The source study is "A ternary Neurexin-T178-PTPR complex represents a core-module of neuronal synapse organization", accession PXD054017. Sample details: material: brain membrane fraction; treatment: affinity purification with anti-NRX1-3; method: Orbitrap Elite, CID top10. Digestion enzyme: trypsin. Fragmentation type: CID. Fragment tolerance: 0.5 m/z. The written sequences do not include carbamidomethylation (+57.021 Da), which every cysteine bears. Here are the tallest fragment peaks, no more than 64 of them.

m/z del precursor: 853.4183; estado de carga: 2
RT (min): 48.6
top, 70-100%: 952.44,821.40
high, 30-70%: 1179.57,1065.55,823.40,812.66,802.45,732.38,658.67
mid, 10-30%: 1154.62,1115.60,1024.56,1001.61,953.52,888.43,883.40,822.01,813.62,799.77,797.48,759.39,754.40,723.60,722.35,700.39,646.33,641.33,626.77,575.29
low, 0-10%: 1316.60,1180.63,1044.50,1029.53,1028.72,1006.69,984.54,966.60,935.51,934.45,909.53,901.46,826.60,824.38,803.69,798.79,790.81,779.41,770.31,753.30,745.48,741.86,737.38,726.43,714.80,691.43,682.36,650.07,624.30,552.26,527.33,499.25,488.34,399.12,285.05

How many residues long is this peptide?
It contains 14 residues.

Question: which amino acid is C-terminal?
Arginine, R.

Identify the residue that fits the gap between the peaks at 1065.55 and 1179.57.
Subtraction gives 114.02, which matches the residue mass of asparagine (N) (114.04).

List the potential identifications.
LEFHNIETGIM[Oxidation]TER (high, 99%)

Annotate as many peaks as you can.
952.44: y_8; 1179.57: y_10; 1065.55: y_9; 823.40: y_7; 732.38: y_12++; 658.67: y_11++; 641.33: b_5; 754.40: b_6; 953.52: y_8 M+1; 722.35: y_6; 1024.56: b_9-NH3; 883.40: b_7; 1154.62: b_10; 934.45: y_8-H2O; 552.26: y_4; 624.30: b_5-NH3; 527.33: b_4; 499.25: a_4; 737.38: b_6-NH3; 984.54: b_8; 1316.60: y_11; 726.43: a_6; 1180.63: y_10 M+1; 966.60: b_8-H2O; 824.38: y_7 M+1